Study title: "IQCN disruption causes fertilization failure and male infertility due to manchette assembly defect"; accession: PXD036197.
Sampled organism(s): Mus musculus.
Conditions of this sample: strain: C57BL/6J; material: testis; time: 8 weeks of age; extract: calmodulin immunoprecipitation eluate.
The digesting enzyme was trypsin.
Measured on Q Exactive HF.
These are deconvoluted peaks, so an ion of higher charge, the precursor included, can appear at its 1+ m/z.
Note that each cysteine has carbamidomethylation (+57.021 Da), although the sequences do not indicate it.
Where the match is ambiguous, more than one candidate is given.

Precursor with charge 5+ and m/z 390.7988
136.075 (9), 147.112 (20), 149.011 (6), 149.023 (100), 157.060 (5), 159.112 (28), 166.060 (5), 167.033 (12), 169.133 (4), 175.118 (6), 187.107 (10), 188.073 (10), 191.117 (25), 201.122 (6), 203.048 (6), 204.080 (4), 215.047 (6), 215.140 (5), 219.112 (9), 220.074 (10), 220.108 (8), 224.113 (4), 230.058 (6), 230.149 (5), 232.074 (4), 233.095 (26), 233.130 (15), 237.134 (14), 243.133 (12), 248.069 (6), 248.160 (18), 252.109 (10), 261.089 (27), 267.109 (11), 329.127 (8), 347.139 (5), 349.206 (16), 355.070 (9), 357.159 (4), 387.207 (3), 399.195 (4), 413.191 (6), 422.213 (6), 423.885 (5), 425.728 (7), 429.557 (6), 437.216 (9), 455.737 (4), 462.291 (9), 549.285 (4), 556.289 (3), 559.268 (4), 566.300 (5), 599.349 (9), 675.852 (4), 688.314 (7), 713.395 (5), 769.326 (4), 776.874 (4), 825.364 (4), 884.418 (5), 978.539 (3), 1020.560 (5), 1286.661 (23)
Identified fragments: 147.112 -> y1, 248.160 -> y2, 349.206 -> y3, 462.291 -> y4, 599.349 -> y5, 713.395 -> y6, 425.728 -> y7²⁺, 1020.560 -> y9, 1286.661 -> y11, 429.557 -> y11³⁺, 219.112 -> b2, 413.191 -> b11³⁺, 230.149 -> y2-H2O, 566.300 -> y10-H2O²⁺, 191.117 -> a2, 329.127 -> int(CSV-H2O), 347.139 -> int(CSV), 422.213 -> int(GLHN), 437.216 -> int(HEGL)
Peptide candidates:
1. FACSVVHEGLHNHLTTK | 99%
PTMs: only the fixed ones
Formula: C85H132N26O25S
Calculated monoisotopic mass: 1948.9578 Da
Error: -0.1 ppm
Explained intensity: 31%
Bond coverage: 10 of 16
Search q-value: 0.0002
Neutral mass: 1948.958 Da